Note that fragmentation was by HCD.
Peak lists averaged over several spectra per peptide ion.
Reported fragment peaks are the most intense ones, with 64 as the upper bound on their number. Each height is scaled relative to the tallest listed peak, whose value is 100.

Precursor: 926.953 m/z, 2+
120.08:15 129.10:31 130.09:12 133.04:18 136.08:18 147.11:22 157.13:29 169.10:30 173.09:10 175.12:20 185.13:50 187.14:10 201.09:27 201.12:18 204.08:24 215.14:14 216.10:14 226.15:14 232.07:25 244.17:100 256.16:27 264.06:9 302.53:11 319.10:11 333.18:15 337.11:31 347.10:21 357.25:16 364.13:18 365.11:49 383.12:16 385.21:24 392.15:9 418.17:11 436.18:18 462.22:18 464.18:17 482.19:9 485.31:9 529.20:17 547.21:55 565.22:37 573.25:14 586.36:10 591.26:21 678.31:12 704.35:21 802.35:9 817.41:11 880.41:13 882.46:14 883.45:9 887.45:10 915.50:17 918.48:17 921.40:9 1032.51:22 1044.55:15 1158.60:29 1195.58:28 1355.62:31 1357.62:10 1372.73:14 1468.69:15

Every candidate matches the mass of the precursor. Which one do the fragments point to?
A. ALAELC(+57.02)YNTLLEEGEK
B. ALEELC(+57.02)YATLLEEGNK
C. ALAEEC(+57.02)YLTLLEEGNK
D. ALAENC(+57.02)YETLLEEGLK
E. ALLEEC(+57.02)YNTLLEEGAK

ALAELC(+57.02)YNTLLEEGEK, listed as A.

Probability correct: 0.99
Interpreted peaks:
129.10 → y1-H2O
130.09 → y1-NH3
133.04 → imm C(cam)
136.08 → imm Y
147.11 → y1
157.13 → a2
185.13 → b2
256.16 → b3
333.18 → y3
385.21 → b4
462.22 → y4
573.25 → y5-H2O
591.26 → y5
678.31 → y11++
704.35 → y6
918.48 → y8
1032.51 → y9
1195.58 → y10
1355.62 → y11
1468.69 → y12